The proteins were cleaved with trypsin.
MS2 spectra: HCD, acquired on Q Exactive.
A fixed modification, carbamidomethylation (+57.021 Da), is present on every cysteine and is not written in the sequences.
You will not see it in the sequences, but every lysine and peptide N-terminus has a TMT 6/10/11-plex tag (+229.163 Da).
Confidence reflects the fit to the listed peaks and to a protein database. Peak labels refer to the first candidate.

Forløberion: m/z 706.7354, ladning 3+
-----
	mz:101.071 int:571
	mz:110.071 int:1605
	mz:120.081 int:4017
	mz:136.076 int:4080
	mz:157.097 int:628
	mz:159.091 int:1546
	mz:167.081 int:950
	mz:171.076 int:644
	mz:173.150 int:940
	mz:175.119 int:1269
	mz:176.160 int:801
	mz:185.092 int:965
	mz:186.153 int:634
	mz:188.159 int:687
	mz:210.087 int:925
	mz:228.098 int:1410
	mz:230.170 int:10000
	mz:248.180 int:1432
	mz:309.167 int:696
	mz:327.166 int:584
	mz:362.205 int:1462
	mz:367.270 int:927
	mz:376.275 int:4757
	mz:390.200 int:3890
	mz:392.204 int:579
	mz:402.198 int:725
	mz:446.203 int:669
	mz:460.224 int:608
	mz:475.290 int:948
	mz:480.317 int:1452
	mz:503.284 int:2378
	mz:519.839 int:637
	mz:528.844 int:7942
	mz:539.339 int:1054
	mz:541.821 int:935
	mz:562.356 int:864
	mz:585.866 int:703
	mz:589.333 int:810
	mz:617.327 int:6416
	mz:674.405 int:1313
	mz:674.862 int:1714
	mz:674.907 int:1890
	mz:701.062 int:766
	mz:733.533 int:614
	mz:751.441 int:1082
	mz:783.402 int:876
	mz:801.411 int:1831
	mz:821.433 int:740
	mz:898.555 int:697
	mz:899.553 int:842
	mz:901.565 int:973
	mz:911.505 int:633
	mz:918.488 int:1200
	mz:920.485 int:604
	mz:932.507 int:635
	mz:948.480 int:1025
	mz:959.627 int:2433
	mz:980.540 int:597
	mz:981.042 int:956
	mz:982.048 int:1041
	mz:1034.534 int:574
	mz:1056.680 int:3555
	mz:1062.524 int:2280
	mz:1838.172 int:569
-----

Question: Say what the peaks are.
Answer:
376.275: y1 +K
733.533: y2 +K
367.270: y2++
959.627: y4 +PE
480.317: y4++
1056.680: y5 +P
528.844: y5++
585.866: y6++ +N
751.441: y9++ +PSF
390.200: b1 +C
503.284: b2 +L
617.327: b3 +N
801.411: b5 +PS
948.480: b6 +F
1062.524: b7 +N
519.839: y5-H2O++
783.402: b5-H2O
362.205: a1
475.290: a2
589.333: a3
920.485: a6
1034.534: a7
701.062: prec-NH3+++
157.097: internal PS-CO
167.081: internal PS-H2O
185.092: internal PS
446.203: internal NPSF
120.081: imm. F
230.170: whole tag

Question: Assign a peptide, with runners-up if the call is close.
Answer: CLNPSFNPPEKK (confidence 0.99)

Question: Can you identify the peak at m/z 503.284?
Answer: The peak at m/z 503.284 is the ion b2, which here means the first 2 residues (CL), charge 1+.